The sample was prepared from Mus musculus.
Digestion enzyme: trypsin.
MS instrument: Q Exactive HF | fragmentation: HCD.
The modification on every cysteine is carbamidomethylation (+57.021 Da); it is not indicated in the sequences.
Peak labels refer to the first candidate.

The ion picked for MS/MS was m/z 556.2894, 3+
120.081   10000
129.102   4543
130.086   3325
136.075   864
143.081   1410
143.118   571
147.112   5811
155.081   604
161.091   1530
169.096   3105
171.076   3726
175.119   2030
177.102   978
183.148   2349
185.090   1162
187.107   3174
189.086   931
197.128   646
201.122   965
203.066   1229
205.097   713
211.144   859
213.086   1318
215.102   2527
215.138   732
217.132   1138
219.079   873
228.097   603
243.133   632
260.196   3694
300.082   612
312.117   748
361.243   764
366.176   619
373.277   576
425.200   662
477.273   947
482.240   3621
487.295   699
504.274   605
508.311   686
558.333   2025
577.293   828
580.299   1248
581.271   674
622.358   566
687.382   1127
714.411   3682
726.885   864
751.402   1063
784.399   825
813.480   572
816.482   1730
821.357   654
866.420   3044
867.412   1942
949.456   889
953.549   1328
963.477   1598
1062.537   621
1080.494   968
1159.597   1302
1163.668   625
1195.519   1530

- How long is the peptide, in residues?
  15 amino acid residues.

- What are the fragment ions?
  - y1, 147.112
- y2, 260.196
- y3, 373.277
- y7, 816.482
- y8++, 477.273
- y10, 1163.668
- y13++, 726.885
- y14++, 784.399
- b2, 215.102
- y1-H2O, 129.102
- y1-NH3, 130.086
- a2, 187.107

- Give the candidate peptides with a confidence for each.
  - VDSDSPLHSDLQILK (near certain)
Likely also present: FPDENFTLK [z=2] - y3 361.243, y4 508.311, y5 622.358, y7 866.420, y8 963.477